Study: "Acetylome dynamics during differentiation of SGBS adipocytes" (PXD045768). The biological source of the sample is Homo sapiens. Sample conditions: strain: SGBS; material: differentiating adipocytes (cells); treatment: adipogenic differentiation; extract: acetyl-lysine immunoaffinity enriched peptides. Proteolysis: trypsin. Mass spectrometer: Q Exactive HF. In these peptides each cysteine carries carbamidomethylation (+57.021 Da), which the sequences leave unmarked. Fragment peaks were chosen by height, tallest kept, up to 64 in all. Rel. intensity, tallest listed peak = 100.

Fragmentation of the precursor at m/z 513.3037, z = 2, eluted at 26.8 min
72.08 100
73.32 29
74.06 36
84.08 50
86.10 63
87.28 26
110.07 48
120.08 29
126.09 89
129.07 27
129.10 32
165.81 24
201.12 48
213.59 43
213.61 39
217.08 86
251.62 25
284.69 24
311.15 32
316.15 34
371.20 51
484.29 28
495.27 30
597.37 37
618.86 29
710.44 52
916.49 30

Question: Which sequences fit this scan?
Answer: TDVIIIHSK
Assignment confidence: 99%

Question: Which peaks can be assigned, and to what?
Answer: V immonium at 72.08 | b2 at 217.08 | L/I immonium at 86.10 | y6 at 710.44 | y3 at 371.20 | K-NH3 immonium at 84.08 | H immonium at 110.07 | y5 at 597.37 | a1 at 74.06 | b3 at 316.15 | y1-H2O at 129.10 | y4 at 484.29

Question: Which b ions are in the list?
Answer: b2 and b3.

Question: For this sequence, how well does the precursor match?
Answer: With a calculated m/z of 513.3031, the error comes to +1.1 ppm.